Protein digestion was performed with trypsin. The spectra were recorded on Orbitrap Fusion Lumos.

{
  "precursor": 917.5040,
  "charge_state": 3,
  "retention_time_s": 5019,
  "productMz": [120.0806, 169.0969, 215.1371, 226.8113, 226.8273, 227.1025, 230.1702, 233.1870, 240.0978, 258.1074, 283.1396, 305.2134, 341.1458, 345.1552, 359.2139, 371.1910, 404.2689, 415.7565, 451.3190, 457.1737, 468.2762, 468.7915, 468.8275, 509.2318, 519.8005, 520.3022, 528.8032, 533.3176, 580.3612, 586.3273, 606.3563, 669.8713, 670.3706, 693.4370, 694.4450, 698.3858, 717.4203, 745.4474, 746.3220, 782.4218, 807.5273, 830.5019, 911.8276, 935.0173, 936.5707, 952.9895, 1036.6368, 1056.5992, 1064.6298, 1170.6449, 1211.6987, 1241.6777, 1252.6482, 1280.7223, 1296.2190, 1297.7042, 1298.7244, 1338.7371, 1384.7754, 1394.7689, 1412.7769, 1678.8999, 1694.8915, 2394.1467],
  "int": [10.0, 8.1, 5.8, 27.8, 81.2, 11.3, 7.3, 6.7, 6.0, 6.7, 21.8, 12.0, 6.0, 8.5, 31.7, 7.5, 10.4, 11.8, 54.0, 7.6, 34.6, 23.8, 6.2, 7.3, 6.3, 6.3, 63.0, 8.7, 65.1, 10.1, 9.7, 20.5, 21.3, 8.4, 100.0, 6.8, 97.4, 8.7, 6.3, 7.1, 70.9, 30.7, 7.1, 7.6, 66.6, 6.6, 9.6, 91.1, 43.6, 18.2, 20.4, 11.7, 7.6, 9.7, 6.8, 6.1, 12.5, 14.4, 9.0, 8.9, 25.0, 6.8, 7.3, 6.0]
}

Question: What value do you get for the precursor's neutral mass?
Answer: Applying (m/z − 1.00728) × 3 yields 2749.490 Da.

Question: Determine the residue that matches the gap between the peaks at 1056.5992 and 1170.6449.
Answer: Measured gap 114.0457 versus residue mass 114.0429: a match to asparagine (N).

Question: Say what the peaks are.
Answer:
ion	m/z
y1	451.32
y2	580.36
y3	717.42
y3^2	359.21
y4	830.50
y4^2	415.76
y6	1056.60
y6^2	528.80
y7	1170.64
y8	1241.68
y9	1338.74
y9^2	669.87
b1	468.28
b3	694.45
b4	807.53
b5	936.57
b6	1064.63
b7	1211.70
b8	1298.72
b9	1412.78
b12	1694.89
y6-H2O^2	519.80
b8-H2O	1280.72
b9-H2O	1394.77
a6	1036.64
a9	1384.78
prec-NH3^3	911.83
internal PA	169.10
internal PE	227.10
internal Q[Deamidated]Q	258.11
internal NPA	283.14
internal NPE	341.15
internal LQ[Deamidated]Q	371.19
internal EIHE	509.23
F immonium	120.08
cleaved tag	305.21
y6-H2O^2 iso1	520.30
y9^2 iso1	670.37

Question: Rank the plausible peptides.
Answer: [TMTpro]-YLLLQ[Deamidated]QFSNPANPEIHEK[TMTpro]
Match confidence: high, 99%

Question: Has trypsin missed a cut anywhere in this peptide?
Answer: No.

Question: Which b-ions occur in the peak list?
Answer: b1, b3, b4, b5, b6, b7, b8, b9 and b12.